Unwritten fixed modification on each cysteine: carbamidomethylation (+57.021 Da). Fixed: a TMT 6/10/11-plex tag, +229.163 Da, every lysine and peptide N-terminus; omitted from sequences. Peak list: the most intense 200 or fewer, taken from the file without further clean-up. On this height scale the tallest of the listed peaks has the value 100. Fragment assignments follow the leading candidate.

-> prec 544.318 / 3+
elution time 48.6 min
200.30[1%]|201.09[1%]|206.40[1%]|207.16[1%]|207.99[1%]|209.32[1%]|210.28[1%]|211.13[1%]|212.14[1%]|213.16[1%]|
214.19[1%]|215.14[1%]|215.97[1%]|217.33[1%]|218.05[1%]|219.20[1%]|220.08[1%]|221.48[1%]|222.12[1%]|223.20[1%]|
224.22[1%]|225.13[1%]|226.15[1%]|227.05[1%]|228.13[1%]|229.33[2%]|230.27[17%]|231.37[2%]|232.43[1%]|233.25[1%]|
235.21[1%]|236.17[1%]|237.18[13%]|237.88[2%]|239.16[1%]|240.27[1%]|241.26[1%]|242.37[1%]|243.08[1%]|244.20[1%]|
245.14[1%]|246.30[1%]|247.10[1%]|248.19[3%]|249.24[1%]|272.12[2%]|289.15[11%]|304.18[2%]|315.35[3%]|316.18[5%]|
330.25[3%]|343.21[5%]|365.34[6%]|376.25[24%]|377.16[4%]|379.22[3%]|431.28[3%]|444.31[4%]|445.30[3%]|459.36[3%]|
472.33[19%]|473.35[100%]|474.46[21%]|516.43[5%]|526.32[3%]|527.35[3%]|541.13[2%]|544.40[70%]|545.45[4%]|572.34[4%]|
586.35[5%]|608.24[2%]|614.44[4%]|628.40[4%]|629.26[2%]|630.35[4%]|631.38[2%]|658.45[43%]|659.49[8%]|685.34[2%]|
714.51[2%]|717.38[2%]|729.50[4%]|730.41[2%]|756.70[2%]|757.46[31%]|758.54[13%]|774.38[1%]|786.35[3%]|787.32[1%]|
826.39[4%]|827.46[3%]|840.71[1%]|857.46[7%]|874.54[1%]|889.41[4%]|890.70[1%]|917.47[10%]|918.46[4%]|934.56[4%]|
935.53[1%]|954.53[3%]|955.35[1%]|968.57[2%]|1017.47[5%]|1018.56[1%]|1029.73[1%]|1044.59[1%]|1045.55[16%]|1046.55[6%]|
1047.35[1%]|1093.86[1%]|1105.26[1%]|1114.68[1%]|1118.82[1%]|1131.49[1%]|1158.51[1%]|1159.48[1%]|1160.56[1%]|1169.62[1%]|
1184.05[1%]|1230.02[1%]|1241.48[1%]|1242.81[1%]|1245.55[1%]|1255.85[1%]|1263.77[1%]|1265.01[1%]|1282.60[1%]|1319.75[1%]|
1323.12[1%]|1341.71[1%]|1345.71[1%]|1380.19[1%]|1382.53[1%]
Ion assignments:
- y1 +K, 376.25
- y2 +P, 473.35
- y2++, 237.18
- y3 +I, 586.35
- b1 +L, 343.21
- b2 +E, 472.33
- b3 +W, 658.45
- b4 +V, 757.46
- b4++, 379.22
- b5 +C, 917.47
- b5++, 459.36
- b6 +Q, 1045.55
- b8++ +IP, 628.40
- y5-NH3, 857.46
- a1, 315.35
- a2, 444.31
- a3, 630.35
- y1 iso1, 377.16
- y2 iso1, 474.46
- b3 iso1, 659.49
- b4 iso1, 758.54
- b5 iso1, 918.46
- b6 iso1, 1046.55
Proposed peptides:
* LEWVCQIPK: 99%
Molecular formula: C70[13C]8H125N15[15N]2O18S; Theoretical neutral mass: 1629.9318 Da; Protein: Lymphocyte antigen 75 (Ly75, Q60767); Protein's organism: Mus musculus; Observed mass: 1629.932 Da

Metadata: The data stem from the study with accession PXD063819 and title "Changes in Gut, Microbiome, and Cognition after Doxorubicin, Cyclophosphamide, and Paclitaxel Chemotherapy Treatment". Sampled organism(s): Mus musculus. Proteins were cut into peptides with trypsin. Measurements were performed with Orbitrap Eclipse as the instrument. Expect fragment mass errors of up to 0.5 m/z.